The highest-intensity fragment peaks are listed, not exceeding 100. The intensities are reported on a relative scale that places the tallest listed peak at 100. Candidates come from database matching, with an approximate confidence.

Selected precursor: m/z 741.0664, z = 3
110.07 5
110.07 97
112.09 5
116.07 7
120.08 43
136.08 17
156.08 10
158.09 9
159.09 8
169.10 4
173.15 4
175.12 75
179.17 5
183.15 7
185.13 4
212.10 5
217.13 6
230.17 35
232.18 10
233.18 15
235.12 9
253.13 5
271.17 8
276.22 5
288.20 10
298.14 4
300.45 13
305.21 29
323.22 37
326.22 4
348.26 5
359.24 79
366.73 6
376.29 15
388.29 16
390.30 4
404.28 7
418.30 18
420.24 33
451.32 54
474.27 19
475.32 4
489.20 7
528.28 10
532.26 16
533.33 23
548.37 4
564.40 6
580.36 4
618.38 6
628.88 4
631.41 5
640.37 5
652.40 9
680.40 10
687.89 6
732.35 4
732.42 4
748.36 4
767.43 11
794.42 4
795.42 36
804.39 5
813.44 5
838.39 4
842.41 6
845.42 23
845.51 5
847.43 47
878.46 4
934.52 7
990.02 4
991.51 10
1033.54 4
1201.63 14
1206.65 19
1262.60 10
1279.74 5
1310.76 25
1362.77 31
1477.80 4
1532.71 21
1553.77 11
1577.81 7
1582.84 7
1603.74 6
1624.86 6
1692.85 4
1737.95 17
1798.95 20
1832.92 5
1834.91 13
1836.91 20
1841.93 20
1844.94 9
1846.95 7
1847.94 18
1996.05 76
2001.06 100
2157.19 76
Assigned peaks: 175.12 y1+ +R | 288.20 y2+ +L | 359.24 y3+ +A | 474.27 y4+ +D | 847.43 y7+ +PFE | 1279.74 y8+ +K(tmtpro) | 640.37 y8++ | 420.24 b1+ +(tmtpro)-D | 533.33 b2+ +L | 680.40 b3+ +F | 795.42 b4+ +D | 687.89 b6++ +M(ox)K(tmtpro) | 158.09 y1-NH3+ | 271.17 y2-NH3+ | 1362.77 y9-CH4SO+ | 1477.80 y10-CH4SO+ | 1624.86 y11-CH4SO+ | 1737.95 y12-CH4SO+ | 878.46 b5-CH4SO+ | 1310.76 b6-CH4SO+ | 1798.95 b10-CH4SO+ | 1844.94 b10-H2O+ | 652.40 a3+ | 767.43 a4+ | 489.20 int(PFED) | 112.09 immonium R-NH3 | 120.08 immonium F | 305.21 tag ion
Best match: (tmtpro)-DLFDM(ox)K(tmtpro)PFEDALR (99%)
Precursor error: +1.3 ppm | Matched intensity: 36% | From protein: SHC-transforming protein 1 (SHC1, P29353) | Location: 457-469 | Taxon: Homo sapiens

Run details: The analysed material came from Homo sapiens. Digestion enzyme: trypsin. Instrument: Q Exactive HF-X. Peaks come from MaxQuant's processed lists, in which most multiply charged fragments are given as 1+.